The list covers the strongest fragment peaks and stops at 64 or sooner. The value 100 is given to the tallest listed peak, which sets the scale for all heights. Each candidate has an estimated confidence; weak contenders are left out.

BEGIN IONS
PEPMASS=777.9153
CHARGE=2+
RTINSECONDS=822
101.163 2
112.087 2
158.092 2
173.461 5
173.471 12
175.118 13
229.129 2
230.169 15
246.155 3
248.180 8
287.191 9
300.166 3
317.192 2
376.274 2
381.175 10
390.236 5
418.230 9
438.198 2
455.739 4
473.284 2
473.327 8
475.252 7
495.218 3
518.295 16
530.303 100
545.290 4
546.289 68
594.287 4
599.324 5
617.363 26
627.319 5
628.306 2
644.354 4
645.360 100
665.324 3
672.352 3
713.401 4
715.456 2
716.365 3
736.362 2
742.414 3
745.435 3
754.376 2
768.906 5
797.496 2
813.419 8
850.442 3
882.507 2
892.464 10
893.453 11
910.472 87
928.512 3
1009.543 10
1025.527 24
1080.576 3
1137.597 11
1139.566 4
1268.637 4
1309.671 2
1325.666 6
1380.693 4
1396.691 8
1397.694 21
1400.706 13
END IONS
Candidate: [TMT6plex]-GMGAVPPAN[Deamidated]GGVAAR
Confidence: 0.98
Molecular formula: C63[13C]4H112N19[15N]O20S
Backbone bonds with an ion: 13 of 14
Species: Chaetomium thermophilum
Neutral mass: 1553.816 Da
Residues whose order the peaks leave open: A8-N9
Peak annotations:
- 112.087: R-NH3 immonium
- 158.092: y1-NH3
- 175.118: y1
- 229.129: y2-NH3
- 230.169: intact tag
- 246.155: y2
- 287.191: b1
- 300.166: y3-NH3
- 317.192: y3
- 381.175: int(PPAN[Deamidated])
- 390.236: a2
- 418.230: b2
- 438.198: int(PPAN[Deamidated]G)
- 455.739: y10^2+
- 473.284: y5
- 475.252: b3
- 495.218: int(PPAN[Deamidated]GG)
- 518.295: a4
- 530.303: y6
- 546.289: b4
- 617.363: a5
- 628.306: y7-NH3
- 645.360: b5
- 716.365: y8
- 742.414: b6
- 768.906: precursor-H2O^2+
- 813.419: y9
- 893.453: y10-NH3
- 910.472: y10
- 1009.543: y11
- 1025.527: b9
- 1080.576: y12
- 1137.597: y13
- 1139.566: b11
- 1268.637: y14
- 1309.671: b13

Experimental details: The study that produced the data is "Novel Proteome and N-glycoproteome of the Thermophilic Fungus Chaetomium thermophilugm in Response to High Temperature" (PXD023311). Sampled organism(s): Thermochaetoides thermophila. Sample details: strain: CGMCC 3.17990; material: mycelium; medium: CCM medium; time: 3 days growth; temperature: 30, 50 and 55 °C mixed in one TMT set; fraction: 1. Proteolysis: trypsin. MS/MS on Q Exactive Plus, fragmentation by HCD.